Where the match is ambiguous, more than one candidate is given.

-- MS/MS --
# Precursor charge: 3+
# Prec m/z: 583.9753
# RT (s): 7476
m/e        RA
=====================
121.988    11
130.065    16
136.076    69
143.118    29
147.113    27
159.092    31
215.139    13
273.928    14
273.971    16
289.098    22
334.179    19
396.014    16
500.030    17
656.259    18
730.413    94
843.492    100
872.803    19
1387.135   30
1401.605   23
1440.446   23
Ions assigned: y(7) = 843.49, y(6) = 730.41, imm Y = 136.08, imm W = 159.09, a(2) = 143.12, y(1) = 147.11, internal-C[Carbamidomethyl]Q = 289.10, b(3) = 334.18
Suggested sequence: GLYWC[Carbamidomethyl]QVIENNILK
Posterior probability: 90%
PTMs: carbamidomethylation on C5
Elemental formula: C80H124N20O22S
Theoretical neutral mass: 1748.8920 Da
Precursor mass error: +6.9 ppm
Share of listed intensity explained: 64%
Source protein: B-cell antigen receptor complex-associated protein alpha chain (Cd79a, P11911)
Protein positions: 97-110
Protein's organism: Mus musculus

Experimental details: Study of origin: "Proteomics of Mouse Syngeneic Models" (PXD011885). Source species: Mus musculus. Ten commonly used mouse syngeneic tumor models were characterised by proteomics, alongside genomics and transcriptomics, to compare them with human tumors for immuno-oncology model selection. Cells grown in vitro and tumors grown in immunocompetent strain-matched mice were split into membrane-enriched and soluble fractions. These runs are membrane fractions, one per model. The sample: strain: A20; tumor type: B cell lymphoma; extract: membrane-enriched fraction. The proteins were cleaved with trypsin. Spectra were acquired by HCD fragmentation; the instrument was Q Exactive.